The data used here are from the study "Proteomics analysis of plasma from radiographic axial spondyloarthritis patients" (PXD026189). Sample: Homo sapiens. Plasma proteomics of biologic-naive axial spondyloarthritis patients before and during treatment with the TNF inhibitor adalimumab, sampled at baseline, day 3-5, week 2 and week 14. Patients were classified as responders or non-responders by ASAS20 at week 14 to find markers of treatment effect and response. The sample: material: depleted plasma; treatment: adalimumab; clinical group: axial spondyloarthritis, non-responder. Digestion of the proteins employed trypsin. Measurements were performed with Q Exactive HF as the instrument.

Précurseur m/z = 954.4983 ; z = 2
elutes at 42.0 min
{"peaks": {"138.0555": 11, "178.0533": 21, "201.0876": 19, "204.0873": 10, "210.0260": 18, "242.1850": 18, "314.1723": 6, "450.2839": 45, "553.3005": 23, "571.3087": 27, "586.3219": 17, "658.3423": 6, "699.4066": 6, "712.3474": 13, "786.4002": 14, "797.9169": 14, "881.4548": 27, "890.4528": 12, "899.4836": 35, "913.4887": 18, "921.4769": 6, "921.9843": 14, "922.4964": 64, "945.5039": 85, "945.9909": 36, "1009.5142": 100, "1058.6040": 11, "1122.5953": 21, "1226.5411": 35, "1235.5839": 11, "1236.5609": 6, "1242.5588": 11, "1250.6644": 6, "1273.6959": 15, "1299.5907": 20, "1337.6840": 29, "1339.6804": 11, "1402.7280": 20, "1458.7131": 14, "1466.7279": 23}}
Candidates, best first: {"EALKESQLPTVM[Oxidation]DFRK": "99%"}
Modified residues: oxidation on M12 | Theoretical neutral mass: 1906.9822 Da | Error: -0.1 ppm | Explained intensity: 75% | Protein: Apolipoprotein B-100 (APOB, P04114) | Organism: Homo sapiens | Residues whose order the peaks leave open: E1-A2, P9-V11, M12-D13, F14-R15
Ions assigned: 450.2839 [y3] | 712.3474 [y5] | 1009.5142 [y8] | 1122.5953 [y9] | 1250.6644 [y10] | 1337.6840 [y11] | 1466.7279 [y12] | 797.9169 [y13++] | 201.0876 [b2] | 314.1723 [b3] | 571.3087 [b5] | 658.3423 [b6] | 786.4002 [b7] | 899.4836 [b8] | 1458.7131 [b13] | 881.4548 [b15++] | 1058.6040 [y9-CH4SO] | 1273.6959 [y11-CH4SO] | 1402.7280 [y12-CH4SO] | 553.3005 [b5-H2O] | 922.4964 [prec-CH4SO++] | 945.5039 [prec-H2O++] | 945.9909 [prec-NH3++] | 242.1850 [LK internal]